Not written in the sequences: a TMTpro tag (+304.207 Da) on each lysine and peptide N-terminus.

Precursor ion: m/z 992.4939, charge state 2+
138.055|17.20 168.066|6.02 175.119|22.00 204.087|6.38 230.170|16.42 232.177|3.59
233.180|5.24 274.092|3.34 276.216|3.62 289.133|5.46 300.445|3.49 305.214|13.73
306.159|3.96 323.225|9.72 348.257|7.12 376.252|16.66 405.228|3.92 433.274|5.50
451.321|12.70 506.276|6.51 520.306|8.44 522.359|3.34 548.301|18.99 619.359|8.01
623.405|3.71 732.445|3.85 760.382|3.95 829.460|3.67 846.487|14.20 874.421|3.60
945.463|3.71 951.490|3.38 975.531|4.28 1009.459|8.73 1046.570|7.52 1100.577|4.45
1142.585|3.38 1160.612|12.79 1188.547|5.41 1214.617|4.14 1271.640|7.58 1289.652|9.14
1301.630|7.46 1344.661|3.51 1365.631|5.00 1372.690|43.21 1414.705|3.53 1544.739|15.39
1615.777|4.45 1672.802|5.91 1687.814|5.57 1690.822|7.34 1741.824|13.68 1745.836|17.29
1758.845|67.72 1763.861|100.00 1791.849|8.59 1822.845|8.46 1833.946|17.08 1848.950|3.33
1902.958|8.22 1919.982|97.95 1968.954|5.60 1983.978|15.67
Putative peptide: AGDM[Oxidation]ENAENILTVMR [0.99]
Mods: oxidation on M4 | Chemical formula: C75[13C]7H139N21[15N]2O29S2 | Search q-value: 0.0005 | Taxon: Homo sapiens
Annotation: y1 = 175.12; y2-NH3 = 289.13; tag ion = 305.21; y2 = 306.16; a1 = 348.26; b1 = 376.25; y3 = 405.23; b2 = 433.27; y4 = 506.28; a3 = 520.31; b3 = 548.30; y5 = 619.36; y6 = 732.45; b5-CH4SO = 760.38; y7-NH3 = 829.46; y7 = 846.49; b6-CH4SO = 874.42; b7-CH4SO = 945.46; y8 = 975.53; b7 = 1009.46; y9 = 1046.57; y10 = 1160.61; b9-CH4SO = 1188.55; y11-H2O = 1271.64; y11 = 1289.65; b10-CH4SO = 1301.63; b10 = 1365.63; y12-CH4SO = 1372.69; y14-CH4SO = 1544.74; b14-H2O = 1791.85; precursor = 1983.98

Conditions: Organism: Homo sapiens. The digest was prepared with trypsin. MS/MS acquired on Q Exactive HF-X. Peaks come from MaxQuant's processed lists, in which most multiply charged fragments are given as 1+.